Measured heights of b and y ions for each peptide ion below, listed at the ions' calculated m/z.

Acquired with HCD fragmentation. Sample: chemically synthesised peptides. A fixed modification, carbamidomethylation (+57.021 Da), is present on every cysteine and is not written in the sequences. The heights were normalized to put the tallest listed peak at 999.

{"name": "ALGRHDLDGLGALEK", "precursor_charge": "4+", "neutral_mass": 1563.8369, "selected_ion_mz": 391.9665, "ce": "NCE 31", "peak_mz": [147.113, 185.128, 195.123, 230.642, 242.150, 259.153, 268.159, 276.155, 325.672, 382.214, 389.239, 398.251, 439.728, 460.277, 468.238, 515.774, 517.298, 524.780, 535.310, 553.291, 650.337, 763.421, 878.448, 935.469], "int": [280, 110, 40, 40, 110, 40, 20, 230, 240, 80, 400, 30, 260, 130, 999, 10, 410, 40, 40, 140, 160, 20, 30, 120], "ann": ["y1", "b2", "y3²⁺", "y4²⁺", "b3", "y5²⁺", "b5²⁺", "y2", "b6²⁺", "b7²⁺", "y3", "b4", "b8²⁺", "y4", "b9²⁺", "y10²⁺", "y5", "b10²⁺", "b5", "b11²⁺", "b6", "b7", "b8", "b9"]}

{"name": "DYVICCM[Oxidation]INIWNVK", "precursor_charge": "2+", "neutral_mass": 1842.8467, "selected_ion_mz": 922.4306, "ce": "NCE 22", "peak_mz": [147.113, 246.181, 279.098, 360.224, 378.166, 491.250, 546.303, 597.294, 651.281, 659.388, 677.309, 733.851, 773.430, 783.385, 811.311, 864.917, 886.515, 958.347, 1033.550, 1071.431, 1185.474, 1193.581, 1298.558, 1353.611, 1466.695, 1484.637, 1598.680, 1697.748], "int": [200, 160, 410, 509, 999, 380, 819, 20, 130, 150, 430, 869, 430, 360, 60, 20, 180, 110, 150, 180, 120, 400, 400, 729, 300, 100, 20, 50], "ann": ["y1", "y2", "b2", "y3", "b3", "b4", "y4", "y9²⁺", "b5", "y5", "y10²⁺", "y11²⁺", "y6", "y12²⁺", "b6", "y13²⁺", "y7", "b7", "y8", "b8", "b9", "y9", "b10", "y10", "y11", "b11", "b12", "b13"]}

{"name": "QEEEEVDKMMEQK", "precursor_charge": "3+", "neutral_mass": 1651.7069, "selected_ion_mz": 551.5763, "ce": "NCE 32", "peak_mz": [147.113, 258.108, 275.171, 333.651, 387.151, 397.699, 404.214, 455.212, 504.746, 516.194, 535.254, 569.268, 633.789, 645.236, 666.295, 698.310, 762.831, 794.390, 909.417, 1008.485, 1137.528], "int": [803, 255, 705, 59, 39, 529, 313, 764, 685, 39, 901, 685, 627, 59, 999, 705, 157, 353, 509, 157, 59], "ann": ["y1", "b2", "y2", "y5²⁺", "b3", "y6²⁺", "y3", "y7²⁺", "y8²⁺", "b4", "y4", "y9²⁺", "y10²⁺", "b5", "y5", "y11²⁺", "y12²⁺", "y6", "y7", "y8", "y9"]}

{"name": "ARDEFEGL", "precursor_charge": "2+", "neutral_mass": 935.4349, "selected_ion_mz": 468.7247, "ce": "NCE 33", "peak_mz": [132.102, 189.123, 228.146, 343.172, 374.667, 472.215, 619.283, 748.326, 805.348], "int": [779, 799, 50, 110, 20, 649, 649, 999, 779], "ann": ["y1", "y2", "b2", "b3", "b6²⁺", "b4", "b5", "b6", "b7"]}

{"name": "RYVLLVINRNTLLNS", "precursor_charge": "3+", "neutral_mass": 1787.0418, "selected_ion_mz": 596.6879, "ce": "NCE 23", "peak_mz": [106.050, 220.093, 323.208, 333.177, 372.742, 429.284, 446.261, 486.305, 522.793, 532.324, 564.356, 621.378, 645.408, 671.901, 728.443, 744.477, 784.985, 842.007, 931.496, 1044.580], "int": [60, 250, 10, 60, 40, 10, 10, 10, 10, 30, 30, 30, 80, 210, 649, 90, 999, 140, 30, 20], "ann": ["y1", "y2", "b5²⁺", "y3", "b6²⁺", "b7²⁺", "y4", "b8²⁺", "y9²⁺", "b4", "b9²⁺", "b10²⁺", "b5", "b11²⁺", "b12²⁺", "b6", "b13²⁺", "b14²⁺", "y8", "y9"]}

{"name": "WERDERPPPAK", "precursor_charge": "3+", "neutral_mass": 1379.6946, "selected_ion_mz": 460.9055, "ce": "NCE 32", "peak_mz": [147.113, 218.150, 255.158, 315.203, 316.129, 333.208, 397.730, 412.255, 436.704, 472.230, 485.230, 509.308, 533.294, 533.757, 582.283, 587.257, 597.815, 617.802, 716.300, 872.401], "int": [470, 30, 20, 70, 30, 70, 839, 90, 240, 60, 649, 160, 30, 110, 170, 909, 40, 999, 30, 50], "ann": ["y1", "y2", "y5²⁺", "y3", "b2", "y6²⁺", "y7²⁺", "y4", "b6²⁺", "b3", "b7²⁺", "y5", "y9²⁺", "b8²⁺", "b9²⁺", "b4", "y10²⁺", "b10²⁺", "b5", "b6"]}

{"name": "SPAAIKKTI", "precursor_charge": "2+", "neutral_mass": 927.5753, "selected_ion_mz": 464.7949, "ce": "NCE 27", "peak_mz": [132.102, 185.092, 233.150, 256.129, 327.166, 337.234, 348.724, 361.245, 372.753, 399.248, 421.279, 440.250, 489.340, 568.345, 602.424, 673.461, 696.440, 744.498, 797.488, 841.551], "int": [70, 390, 190, 300, 280, 20, 40, 130, 220, 300, 999, 120, 210, 40, 240, 320, 180, 450, 60, 20], "ann": ["y1", "b2", "y2", "b3", "b4", "y6²⁺", "b7²⁺", "y3", "y7²⁺", "b8²⁺", "y8²⁺", "b5", "y4", "b6", "y5", "y6", "b7", "y7", "b8", "y8"]}

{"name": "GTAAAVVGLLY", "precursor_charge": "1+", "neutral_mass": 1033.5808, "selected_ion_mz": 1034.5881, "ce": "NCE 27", "peak_mz": [230.114, 295.165, 301.151, 372.188, 471.256, 564.339, 570.325, 627.346, 663.408, 734.445, 740.430, 853.514], "int": [20, 100, 100, 430, 999, 180, 509, 529, 50, 20, 899, 280], "ann": ["b3", "y2", "b4", "b5", "b6", "y5", "b7", "b8", "y6", "y7", "b9", "b10"]}

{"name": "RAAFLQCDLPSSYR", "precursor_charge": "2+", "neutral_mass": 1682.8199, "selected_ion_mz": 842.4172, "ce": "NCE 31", "peak_mz": [175.119, 338.182, 446.251, 609.299, 687.394, 722.383, 847.424, 962.451, 1075.535, 1125.499, 1259.620, 1456.689, 1509.715, 1527.726], "int": [210, 20, 30, 110, 20, 949, 20, 999, 190, 30, 20, 30, 90, 70], "ann": ["y1", "y2", "b4", "y5", "b6", "y6", "b7", "b8", "b9", "y9", "b11", "y12", "b13", "y13"]}

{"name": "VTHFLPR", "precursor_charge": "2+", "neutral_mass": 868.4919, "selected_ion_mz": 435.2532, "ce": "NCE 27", "peak_mz": [175.119, 201.123, 272.172, 335.195, 338.182, 385.256, 385.719, 485.251, 532.324, 598.335, 669.383, 770.431], "int": [20, 50, 60, 999, 80, 140, 330, 20, 490, 10, 210, 40], "ann": ["y1", "b2", "y2", "y5²⁺", "b3", "y3", "y6²⁺", "b4", "y4", "b5", "y5", "y6"]}

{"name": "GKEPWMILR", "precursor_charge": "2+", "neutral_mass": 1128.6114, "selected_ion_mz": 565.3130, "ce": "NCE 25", "peak_mz": [175.119, 186.124, 288.203, 315.166, 359.707, 401.287, 408.233, 412.219, 472.755, 532.328, 536.802, 718.407, 729.339, 815.460, 842.423, 944.502, 955.507], "int": [40, 410, 50, 440, 20, 50, 130, 10, 40, 50, 20, 50, 10, 999, 10, 350, 10], "ann": ["y1", "b2", "y2", "b3", "y5²⁺", "y3", "y6²⁺", "b4", "y7²⁺", "y4", "y8²⁺", "y5", "b6", "y6", "b7", "y7", "b8"]}